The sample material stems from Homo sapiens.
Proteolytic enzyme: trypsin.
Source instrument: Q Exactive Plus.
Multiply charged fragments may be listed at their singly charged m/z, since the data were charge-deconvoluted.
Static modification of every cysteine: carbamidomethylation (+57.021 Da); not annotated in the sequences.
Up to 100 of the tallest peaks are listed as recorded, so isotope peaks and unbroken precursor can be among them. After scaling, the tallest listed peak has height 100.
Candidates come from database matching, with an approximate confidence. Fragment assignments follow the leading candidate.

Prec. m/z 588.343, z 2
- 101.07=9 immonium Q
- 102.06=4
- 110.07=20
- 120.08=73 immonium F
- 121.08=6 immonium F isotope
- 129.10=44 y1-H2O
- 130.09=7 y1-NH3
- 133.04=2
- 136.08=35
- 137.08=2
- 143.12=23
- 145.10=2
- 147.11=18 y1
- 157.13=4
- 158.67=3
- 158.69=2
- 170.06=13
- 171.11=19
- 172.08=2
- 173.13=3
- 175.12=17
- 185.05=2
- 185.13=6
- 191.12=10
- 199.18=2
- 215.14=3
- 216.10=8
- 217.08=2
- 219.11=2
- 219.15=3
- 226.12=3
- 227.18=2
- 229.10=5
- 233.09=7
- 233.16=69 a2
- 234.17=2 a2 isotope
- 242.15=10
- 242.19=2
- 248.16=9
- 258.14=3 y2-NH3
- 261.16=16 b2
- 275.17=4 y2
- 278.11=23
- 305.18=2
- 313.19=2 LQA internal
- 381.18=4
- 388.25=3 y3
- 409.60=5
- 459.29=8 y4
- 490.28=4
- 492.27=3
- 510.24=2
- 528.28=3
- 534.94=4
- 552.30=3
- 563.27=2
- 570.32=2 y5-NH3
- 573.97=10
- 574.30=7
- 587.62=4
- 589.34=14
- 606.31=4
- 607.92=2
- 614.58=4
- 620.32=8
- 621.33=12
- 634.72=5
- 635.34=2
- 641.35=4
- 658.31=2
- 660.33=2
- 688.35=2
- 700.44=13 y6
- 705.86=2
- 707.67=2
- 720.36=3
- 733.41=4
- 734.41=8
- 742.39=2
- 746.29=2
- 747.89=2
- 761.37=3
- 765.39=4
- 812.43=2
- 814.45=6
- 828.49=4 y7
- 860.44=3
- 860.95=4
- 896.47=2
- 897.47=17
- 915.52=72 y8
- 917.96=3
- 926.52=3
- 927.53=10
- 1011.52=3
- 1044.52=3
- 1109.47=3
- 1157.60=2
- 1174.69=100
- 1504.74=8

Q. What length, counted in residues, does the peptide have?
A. Number of residues: 10.

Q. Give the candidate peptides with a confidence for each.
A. FISQLQALQK
P(correct): 0.99

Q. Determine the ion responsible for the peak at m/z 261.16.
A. It is b2 at m/z 261.16: the first 2 residues (FI), charge 1+.

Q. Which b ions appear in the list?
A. b2.